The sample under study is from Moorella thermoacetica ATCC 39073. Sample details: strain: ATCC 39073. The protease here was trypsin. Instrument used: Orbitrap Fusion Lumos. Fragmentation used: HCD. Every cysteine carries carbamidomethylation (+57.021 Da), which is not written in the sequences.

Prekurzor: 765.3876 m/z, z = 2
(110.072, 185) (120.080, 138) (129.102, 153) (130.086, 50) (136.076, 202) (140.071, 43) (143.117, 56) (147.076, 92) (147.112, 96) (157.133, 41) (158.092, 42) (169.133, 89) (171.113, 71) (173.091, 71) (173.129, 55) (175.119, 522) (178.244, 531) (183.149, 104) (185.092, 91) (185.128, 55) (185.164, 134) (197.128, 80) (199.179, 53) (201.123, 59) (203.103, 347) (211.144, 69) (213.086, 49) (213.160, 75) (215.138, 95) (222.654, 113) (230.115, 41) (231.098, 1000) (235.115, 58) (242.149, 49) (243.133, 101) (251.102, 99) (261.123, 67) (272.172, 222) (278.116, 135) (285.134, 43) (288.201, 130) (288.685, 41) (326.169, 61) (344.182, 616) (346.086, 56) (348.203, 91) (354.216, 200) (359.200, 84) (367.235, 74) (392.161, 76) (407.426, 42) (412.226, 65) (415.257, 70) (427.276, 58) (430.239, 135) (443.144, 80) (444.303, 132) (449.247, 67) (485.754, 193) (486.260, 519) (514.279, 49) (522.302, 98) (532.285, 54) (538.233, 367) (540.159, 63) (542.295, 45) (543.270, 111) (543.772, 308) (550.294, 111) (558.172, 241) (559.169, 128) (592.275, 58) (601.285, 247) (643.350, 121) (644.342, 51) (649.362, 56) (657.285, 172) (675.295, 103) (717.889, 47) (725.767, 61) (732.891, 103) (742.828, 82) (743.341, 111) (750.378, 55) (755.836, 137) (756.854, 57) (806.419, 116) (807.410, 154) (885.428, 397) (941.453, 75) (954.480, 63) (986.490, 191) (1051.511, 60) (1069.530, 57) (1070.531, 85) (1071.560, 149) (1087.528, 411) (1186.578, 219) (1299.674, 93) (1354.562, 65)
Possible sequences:
  TELVTTPLHPYMQ (99%)
Chemical formula: C69H108N16O21S; Calculated monoisotopic mass: 1528.7596 Da; Observed mass: 1528.761 Da; Order not shown by the fragments: T1-E2, P7-L8, P10-Y11
Peaks accounted for: y1 (147.076) | y2 (278.116) | y4 (538.233) | y5 (675.295) | y7 (885.428) | y8 (986.490) | y9 (1087.528) | y10 (1186.578) | y11 (1299.674) | b2 (231.098) | b3 (344.182) | y9-H2O (1069.530) | b2-H2O (213.086) | b3-H2O (326.169) | a2 (203.103) | int PLH (348.203) | int PYM (392.161) | int LVTT (415.257) | immonium H (110.072) | immonium Y (136.076)